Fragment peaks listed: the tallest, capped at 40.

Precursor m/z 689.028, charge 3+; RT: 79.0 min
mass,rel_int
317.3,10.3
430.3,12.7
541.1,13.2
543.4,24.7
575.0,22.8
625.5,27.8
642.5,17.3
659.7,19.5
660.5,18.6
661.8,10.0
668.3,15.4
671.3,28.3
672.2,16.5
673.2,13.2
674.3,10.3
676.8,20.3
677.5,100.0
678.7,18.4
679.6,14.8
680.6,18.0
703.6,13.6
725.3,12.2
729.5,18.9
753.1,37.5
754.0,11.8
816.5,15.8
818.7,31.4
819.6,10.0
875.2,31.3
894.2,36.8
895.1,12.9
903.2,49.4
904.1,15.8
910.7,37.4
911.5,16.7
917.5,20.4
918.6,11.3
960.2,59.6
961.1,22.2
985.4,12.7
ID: IFDFSDPYYTSSVILAVK
Estimated probability: 99%
Runners-up: none close
Mods: none | Molecular formula: C99H145N19O29 | Theoretical neutral mass: 2064.0456 Da | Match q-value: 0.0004
Fragment ions:
y(3): 317.3
y(4): 430.3
y(10)++: 541.1
y(5): 543.4
b(9)++: 575.0
b(10)++: 625.5
y(6): 642.5
b(6): 725.3
y(7): 729.5
b(13)-H2O++: 753.1
y(8): 816.5
b(14)++: 818.7
b(15)++: 875.2
y(16)++: 903.2
b(16)++: 910.7
y(9): 917.5
y(9) isotope: 918.6
b(17)++: 960.2
b(8): 985.4

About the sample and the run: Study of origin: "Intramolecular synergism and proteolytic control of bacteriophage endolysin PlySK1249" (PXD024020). Species listed for the study: Streptococcus agalactiae FSL S3-026 and Streptococcus dysgalactiae subsp. equisimilis SK1249. Proteolysis: trypsin. MS2 resolution: low (0.5 m/z tolerance).